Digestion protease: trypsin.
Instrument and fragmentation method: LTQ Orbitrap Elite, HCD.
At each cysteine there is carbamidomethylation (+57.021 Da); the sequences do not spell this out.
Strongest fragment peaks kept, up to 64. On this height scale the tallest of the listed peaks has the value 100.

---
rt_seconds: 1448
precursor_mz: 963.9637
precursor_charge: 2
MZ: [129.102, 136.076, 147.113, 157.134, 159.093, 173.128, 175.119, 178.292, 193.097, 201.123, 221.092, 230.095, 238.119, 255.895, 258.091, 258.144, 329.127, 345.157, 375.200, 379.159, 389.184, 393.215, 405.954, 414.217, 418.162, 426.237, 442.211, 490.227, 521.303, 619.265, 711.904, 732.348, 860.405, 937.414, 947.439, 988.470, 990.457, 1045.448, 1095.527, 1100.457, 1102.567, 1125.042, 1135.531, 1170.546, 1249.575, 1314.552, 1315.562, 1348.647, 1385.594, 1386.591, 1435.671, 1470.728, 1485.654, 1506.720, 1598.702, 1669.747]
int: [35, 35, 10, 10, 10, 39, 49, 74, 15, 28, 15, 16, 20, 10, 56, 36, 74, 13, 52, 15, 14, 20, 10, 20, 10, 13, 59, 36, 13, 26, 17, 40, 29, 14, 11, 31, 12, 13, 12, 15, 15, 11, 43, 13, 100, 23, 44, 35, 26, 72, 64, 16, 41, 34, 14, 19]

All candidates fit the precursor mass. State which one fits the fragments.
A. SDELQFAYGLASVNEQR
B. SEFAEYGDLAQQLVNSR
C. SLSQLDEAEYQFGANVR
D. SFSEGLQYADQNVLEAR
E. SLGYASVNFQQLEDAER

E, sequence SLGYASVNFQQLEDAER. The b and y ions that match come to 1 for A, 1 for B, 2 for C, 2 for D and 14 for E.

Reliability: 99%
Peak labels: immonium Y at 136.076 | a2 at 173.128 | y1 at 175.119 | internal-GY-28 at 193.097 | b2 at 201.123 | internal-GY at 221.092 | b3 at 258.144 | y3 at 375.200 | internal-GYAS at 379.159 | y4 at 490.227 | y5 at 619.265 | y6 at 732.348 | y7 at 860.405 | y8 at 988.470 | y9 at 1135.531 | y10 at 1249.575 | y11 at 1348.647 | y12 at 1435.671 | y13 at 1506.720